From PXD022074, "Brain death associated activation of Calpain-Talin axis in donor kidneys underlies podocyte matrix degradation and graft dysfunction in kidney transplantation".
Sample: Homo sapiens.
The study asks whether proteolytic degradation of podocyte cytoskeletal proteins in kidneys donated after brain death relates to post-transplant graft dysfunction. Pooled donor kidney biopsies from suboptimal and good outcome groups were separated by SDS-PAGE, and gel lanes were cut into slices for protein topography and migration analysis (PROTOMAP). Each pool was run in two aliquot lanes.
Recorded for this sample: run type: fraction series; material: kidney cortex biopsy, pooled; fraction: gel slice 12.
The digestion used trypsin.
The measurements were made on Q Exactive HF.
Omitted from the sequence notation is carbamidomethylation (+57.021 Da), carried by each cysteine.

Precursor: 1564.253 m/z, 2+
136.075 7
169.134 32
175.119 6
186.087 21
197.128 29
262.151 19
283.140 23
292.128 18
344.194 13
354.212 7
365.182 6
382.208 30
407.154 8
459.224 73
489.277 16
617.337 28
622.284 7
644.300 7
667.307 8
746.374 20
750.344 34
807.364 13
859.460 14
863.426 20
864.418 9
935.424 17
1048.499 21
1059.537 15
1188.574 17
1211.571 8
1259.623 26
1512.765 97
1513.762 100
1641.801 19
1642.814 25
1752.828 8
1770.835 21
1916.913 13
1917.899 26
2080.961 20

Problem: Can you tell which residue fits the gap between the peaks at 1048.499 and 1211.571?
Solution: The two peaks differ by 163.072; this matches tyrosine (Y), residue mass 163.063.

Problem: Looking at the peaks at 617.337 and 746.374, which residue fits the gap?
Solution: The residue matching the gap of 129.037 is glutamate (E), residue mass 129.043.

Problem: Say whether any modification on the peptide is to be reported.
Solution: No modifications to list.

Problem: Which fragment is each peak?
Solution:
ion	m/z
imm. Y	136.08
internal PV-28	169.13
y1	175.12
b2	186.09
internal PV	197.13
y2	262.15
b3	283.14
internal YQ	292.13
internal PVF	344.19
a4	354.21
b4-17	365.18
b4	382.21
internal DYQ	407.15
internal PVFD	459.22
y4	489.28
y5	617.34
internal PVFDY	622.28
b6	644.30
y6	746.37
internal PVFDYQ	750.34
b7	807.36
y7	859.46
b8	935.42
b9	1048.50
y9	1059.54
y10	1188.57
b10	1211.57
y11	1259.62
y14	1512.77
y14 isotope	1513.76
y15	1641.80
y15 isotope	1642.81
y16-17	1752.83
y17	1916.91

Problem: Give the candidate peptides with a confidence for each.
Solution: ANPVFDYQLYFQEPGVAEAELEQNLSR, 99%